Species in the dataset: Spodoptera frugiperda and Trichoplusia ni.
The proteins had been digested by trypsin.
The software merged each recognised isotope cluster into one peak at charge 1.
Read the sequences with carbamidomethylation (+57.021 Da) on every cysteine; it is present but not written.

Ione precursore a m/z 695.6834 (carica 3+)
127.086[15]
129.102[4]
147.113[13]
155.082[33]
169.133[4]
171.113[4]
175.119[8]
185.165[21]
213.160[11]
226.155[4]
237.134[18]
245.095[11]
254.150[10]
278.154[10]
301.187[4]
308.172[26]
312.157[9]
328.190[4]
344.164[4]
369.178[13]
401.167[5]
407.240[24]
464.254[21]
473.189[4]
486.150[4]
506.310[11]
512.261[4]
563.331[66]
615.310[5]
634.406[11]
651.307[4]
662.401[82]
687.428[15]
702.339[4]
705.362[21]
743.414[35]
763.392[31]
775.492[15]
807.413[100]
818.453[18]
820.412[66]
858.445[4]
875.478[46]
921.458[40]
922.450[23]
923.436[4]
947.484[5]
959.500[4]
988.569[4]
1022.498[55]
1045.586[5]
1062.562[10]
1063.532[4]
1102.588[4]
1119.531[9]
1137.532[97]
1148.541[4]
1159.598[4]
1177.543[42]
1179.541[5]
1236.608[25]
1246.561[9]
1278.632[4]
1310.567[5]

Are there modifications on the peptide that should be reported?
Yes, the following: oxidation on M15.

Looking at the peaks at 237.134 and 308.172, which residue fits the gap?
Peak-to-peak difference 71.038; matches alanine (A), residue mass 71.037.

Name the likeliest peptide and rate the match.
VHAVVGVLGDDTDPM[Oxidation]VSVMK (confidence 0.98)

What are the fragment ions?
{"y7": 807.413, "b7": 662.401, "b6": 563.331, "y7-CH4SO": 743.414, "b3": 308.172, "b4": 407.240, "y8": 922.450, "y4": 464.254, "b2": 237.134, "b8": 775.492, "y1": 147.113, "b5": 506.310, "a7": 634.406, "y2": 278.154, "b11": 1062.562, "y12-CH4SO": 1246.561, "y12": 1310.567, "LGDD internal": 401.167, "PM[Oxidation]V internal": 344.164, "b13": 1278.632, "y8-CH4SO": 858.445, "y1-H2O": 129.102}

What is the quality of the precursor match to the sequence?
The m/z should be 695.6833 in theory, so the error is +0.1 ppm.

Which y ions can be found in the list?
y1, y2, y4, y7, y8 and y12.

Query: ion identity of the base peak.
m/z 807.413 corresponds to y7, i.e. the last 7 residues (PMVSVMK), charge 1+.